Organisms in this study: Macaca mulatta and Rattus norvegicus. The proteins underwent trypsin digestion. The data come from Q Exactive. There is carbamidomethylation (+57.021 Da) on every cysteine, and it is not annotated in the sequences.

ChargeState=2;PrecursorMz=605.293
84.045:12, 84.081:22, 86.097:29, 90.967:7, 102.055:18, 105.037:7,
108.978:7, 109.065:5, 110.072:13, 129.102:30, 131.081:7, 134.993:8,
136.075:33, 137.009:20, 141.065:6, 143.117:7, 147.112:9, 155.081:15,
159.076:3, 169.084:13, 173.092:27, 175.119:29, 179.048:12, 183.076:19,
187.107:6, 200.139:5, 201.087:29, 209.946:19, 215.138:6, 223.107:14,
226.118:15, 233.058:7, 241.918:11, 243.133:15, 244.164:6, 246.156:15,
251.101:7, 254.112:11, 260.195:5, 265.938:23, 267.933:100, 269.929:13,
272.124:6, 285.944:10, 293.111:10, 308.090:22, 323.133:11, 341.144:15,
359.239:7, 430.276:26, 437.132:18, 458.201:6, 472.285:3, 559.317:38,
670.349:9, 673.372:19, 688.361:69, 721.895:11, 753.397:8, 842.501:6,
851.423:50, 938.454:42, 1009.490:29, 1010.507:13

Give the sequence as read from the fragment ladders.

The precursor is at m/z 605.293, its charge is 2+, and its neutral mass is 1208.571 Da.

y ions in order from the C-terminus, measured from water plus a proton (19.018):
y1 175.119: +156.101 = R
y2 246.156: +71.037 = A
y3 359.239: +113.083 = L/I
y4 430.276: +71.037 = A
y5 559.317: +129.041 = E
y6 688.361: +129.044 = a mass that would fit E
y7 851.423: +163.062 = Y
y8 938.454: +87.031 = S
y9 1009.490: +71.036 = A
The last y ion falls 200.09 short of MH+, which corresponds to possibly A + E (order not shown)

b series | from N-terminus | start H+ (1.007):
b2 201.087: +200.080 = possibly A + E (order not shown)
b3 272.124: +71.037 = A

These steps get as far as {200.080}ASY{129.044}EALAR, leaving the gaps open. I and L are not distinguished.

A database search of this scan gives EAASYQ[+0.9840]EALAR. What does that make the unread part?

200.080: EA, 200.080 by calculation
129.044: Q[+0.9840], 129.043 by calculation
The peptide's calculated mass is 1208.567 Da.

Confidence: high
Ions assigned: 688.361 y6, 851.423 y7, 938.454 y8, 559.317 y5, 136.075 imm Y, 201.087 b2, 1009.490 y9, 175.119 y1, 86.097 imm L/I, 173.092 a2, 430.276 y4, 183.076 b2-H2O, 102.055 a1, 341.144 b4-H2O, 246.156 y2, 223.107 int. SY-CO, 84.045 imm E-H2O, 254.112 b3-H2O, 293.111 int. YQ[+0.9840], 670.349 y6-H2O, 359.239 y3, 131.081 int. AS-CO, 251.101 int. SY, 272.124 b3, 141.065 int. AS-H2O, 159.076 int. AS